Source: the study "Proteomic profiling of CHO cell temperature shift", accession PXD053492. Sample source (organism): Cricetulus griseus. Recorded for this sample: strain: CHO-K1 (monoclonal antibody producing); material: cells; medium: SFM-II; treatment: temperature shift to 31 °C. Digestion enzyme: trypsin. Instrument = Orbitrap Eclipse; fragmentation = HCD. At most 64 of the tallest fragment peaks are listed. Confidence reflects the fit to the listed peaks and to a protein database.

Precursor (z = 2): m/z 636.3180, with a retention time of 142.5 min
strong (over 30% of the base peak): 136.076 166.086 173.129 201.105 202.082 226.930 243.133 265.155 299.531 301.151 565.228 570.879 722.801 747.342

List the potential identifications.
{"SNVIDSMLFVF": 0.99}

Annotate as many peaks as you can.
ion	m/z
y_1 +F	166.086
y_2 +V	265.155
b_2 +SN	202.082
b_3 +V	301.151
b_7	747.342

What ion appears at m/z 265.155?
m/z 265.155: y_2, the last 2 residues (VF), charge 1+.

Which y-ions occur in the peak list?
y1 and y2.

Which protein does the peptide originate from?
Structural maintenance of chromosomes protein (Smc4, A0A8C2MZE3), residues 118 to 128; number of other genes with the same peptide: 1.